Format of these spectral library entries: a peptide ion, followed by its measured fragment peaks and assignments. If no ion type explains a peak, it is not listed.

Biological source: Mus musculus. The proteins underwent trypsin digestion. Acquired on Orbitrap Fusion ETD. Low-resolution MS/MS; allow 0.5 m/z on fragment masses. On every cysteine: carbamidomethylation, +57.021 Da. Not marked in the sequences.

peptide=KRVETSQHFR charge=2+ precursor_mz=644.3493
513.21 ... 26 = b4
570.22 ... 13 = y4-NH3
580.50 ... 29 = y9(2+)
614.42 ... 55 = b5
615.51 ... 11 = b5 M+1
635.06 ... 100 = precursor-H2O(2+)
775.38 ... 24 = y6
966.49 ... 19 = b8
1003.38 ... 33 = y8
1113.45 ... 22 = b9
Match probability: 99%

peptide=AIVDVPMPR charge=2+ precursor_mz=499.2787
185.14 ... 16 = b2
255.12 ... 15 = y2-NH3
272.24 ... 15 = y2
385.14 ... 19 = y3-H2O
399.18 ... 45 = b4
407.16 ... 15 = y7(2+)
480.16 ... 21 = b5-H2O
490.40 ... 51 = precursor-H2O(2+)
599.22 ... 17 = y5
714.27 ... 44 = y6
715.27 ... 16 = y6 M+1
813.38 ... 100 = y7
814.40 ... 44 = y7 M+1
Match probability: 99%